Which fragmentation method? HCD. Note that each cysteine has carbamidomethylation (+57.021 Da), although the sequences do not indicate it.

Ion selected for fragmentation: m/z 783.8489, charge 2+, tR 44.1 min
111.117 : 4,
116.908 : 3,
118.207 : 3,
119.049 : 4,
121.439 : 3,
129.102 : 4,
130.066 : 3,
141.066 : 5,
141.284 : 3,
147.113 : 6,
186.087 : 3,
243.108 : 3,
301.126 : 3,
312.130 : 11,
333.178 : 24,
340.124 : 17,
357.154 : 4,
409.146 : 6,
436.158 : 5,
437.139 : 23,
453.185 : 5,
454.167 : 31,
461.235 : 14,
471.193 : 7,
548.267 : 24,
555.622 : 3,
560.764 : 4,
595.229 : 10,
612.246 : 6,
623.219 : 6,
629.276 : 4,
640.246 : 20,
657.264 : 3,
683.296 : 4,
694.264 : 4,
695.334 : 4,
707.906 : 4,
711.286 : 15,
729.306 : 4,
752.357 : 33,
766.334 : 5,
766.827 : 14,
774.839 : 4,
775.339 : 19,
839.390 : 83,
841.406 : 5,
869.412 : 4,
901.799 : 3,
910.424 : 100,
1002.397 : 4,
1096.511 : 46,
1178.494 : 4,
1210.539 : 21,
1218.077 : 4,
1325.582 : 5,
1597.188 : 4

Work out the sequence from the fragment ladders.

The precursor m/z of 783.8489 at charge 2+ translates to a neutral mass of 1565.683 Da.

y ladder from the C-terminus, baseline water + proton = 19.018:
y1 147.113: +128.095 = K
y? 333.178: +186.065 = a mass that would fit W, or A + D, or E + G
y? 461.235: +128.057 = Q
y? 548.267: +87.032 = S
y? 695.334: +147.067 = F
y? 752.357: +57.023 = G
y? 839.390: +87.033 = S
y? 910.424: +71.034 = A
y? 1096.511: +186.087 = W
y? 1210.539: +114.028 = N
Last y ion to MH+: 356.15 = a gap, left open

b series, reading in from the N-terminus, initial value a proton (1.007):
b? 186.087: +185.080 = a mass that would fit A + N, or G + Q
b? 243.108: +57.021 = G
b? 357.154: +114.046 = N
b? 471.193: +114.039 = N

From these steps alone: [185.080 Da]GNNWASGFSQ[186.065 Da]K.

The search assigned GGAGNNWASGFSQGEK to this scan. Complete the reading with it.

GGA weighs 185.080, for the gap of 185.080.
GE weighs 186.064, for the gap of 186.065.
Its calculated mass is 1565.686 Da, and the precursor gives 1565.683.

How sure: 99%
Peaks accounted for: y1-H2O (129.10) | y1 (147.11) | b3 (186.09) | b4 (243.11) | y3 (333.18) | b5-NH3 (340.12) | b5 (357.15) | b6-H2O (453.19) | b6-NH3 (454.17) | y4 (461.24) | b6 (471.19) | y5 (548.27) | b7-NH3 (640.25) | y6 (695.33) | b8-NH3 (711.29) | y7 (752.36) | p-H2O^2+ (774.84) | p-NH3^2+ (775.34) | y8 (839.39) | y9 (910.42) | b11-NH3 (1002.40) | y10 (1096.51) | y11 (1210.54)